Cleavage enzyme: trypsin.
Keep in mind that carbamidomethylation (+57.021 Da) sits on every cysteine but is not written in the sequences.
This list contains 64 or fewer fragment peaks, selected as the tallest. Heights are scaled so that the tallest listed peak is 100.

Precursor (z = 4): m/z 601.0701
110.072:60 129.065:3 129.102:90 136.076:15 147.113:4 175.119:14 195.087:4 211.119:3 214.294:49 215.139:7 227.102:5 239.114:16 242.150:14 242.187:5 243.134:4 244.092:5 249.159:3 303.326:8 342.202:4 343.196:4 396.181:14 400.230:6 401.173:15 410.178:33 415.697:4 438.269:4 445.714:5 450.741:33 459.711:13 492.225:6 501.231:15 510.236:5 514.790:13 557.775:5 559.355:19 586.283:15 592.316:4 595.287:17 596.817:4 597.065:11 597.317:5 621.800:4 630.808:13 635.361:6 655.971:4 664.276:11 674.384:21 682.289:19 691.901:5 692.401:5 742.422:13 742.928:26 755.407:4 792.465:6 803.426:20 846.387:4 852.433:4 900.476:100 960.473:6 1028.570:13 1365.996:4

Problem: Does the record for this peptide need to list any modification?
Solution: Yes, modified as follows: deamidation on N19.

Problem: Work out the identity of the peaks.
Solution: Imm-H 110.07; int(GA) 129.07; y1+ 175.12; a2+ 211.12; int(TI) 215.14; int(PE) 227.10; b2+ 239.11; int(IGA) 242.15; int(LK) 242.19; int(TIGA) 343.20; b9-H2O++ 401.17; b9++ 410.18; y8++ 450.74; b10++ 459.71; b11-H2O++ 501.23; b11++ 510.24; y9++ 514.79; b12-H2O++ 557.78; y5+ 559.36; b13-H2O++ 586.28; b13++ 595.29; precursor-NH3++++ 596.82; precursor-NH3++++ M+1 597.07; precursor-NH3++++ M+2 597.32; b14-H2O++ 621.80; b14++ 630.81; y12++ 635.36; b8-H2O+ 664.28; y6+ 674.38; b8+ 682.29; y13++ 691.90; y13++ M+1 692.40; y14++ 742.42; y23+++ 755.41; y7+ 803.43; y8+ 900.48; y9+ 1028.57

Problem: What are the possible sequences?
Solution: HTGTGGGNHVTIGALKPEN(deam)SALLR 99%